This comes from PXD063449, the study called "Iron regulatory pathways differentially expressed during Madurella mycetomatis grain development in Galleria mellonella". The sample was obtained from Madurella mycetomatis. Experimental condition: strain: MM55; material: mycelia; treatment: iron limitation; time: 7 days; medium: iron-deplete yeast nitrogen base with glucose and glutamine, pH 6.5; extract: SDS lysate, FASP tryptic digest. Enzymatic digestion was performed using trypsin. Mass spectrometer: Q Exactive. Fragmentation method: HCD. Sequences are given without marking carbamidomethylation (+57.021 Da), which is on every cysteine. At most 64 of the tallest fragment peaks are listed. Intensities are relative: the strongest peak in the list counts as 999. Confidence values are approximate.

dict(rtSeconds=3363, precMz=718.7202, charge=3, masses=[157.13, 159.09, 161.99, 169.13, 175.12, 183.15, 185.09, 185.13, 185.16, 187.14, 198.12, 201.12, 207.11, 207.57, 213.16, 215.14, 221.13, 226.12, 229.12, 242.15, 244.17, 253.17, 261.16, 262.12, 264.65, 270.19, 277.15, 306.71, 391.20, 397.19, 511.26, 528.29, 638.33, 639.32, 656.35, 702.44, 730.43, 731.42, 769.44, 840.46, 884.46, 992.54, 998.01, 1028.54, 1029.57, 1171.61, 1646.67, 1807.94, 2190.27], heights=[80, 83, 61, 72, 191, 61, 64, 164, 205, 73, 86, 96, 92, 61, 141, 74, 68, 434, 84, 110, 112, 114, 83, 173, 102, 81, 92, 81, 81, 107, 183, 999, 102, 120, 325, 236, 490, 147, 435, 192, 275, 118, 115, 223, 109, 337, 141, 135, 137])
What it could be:
- LVDKLAEDLESTALQPQQR	high, 90%
Mods: none; Formula: C92H156N26O33; Precursor mass error: +2.8 ppm; Share of listed intensity explained: 55%; Bond coverage: 8 of 18; Protein match: Synembryn-A (MMYC01_200243, A0A175WI09); Residues: 22-40; Taxon: Madurella mycetomatis; Order not fixed by the main ion series: L1-V2, D3-E7, L9-E10, S11-T12, A13-L14, P16-Q18
Marked peaks:
- y1, 175.12
- y4, 528.29
- y4 2+, 264.65
- y5, 656.35
- y7, 840.46
- y9, 1028.54
- b2, 213.16
- b7, 769.44
- b8, 884.46
- y4-NH3, 511.26
- y5-NH3, 639.32
- a2, 185.16
- internal-LA-CO, 157.13
- internal-LA, 185.13
- internal-QP-CO, 198.12
- internal-DL-CO, 201.12
- internal-QP, 226.12
- internal-DL, 229.12
- internal-LQ, 242.15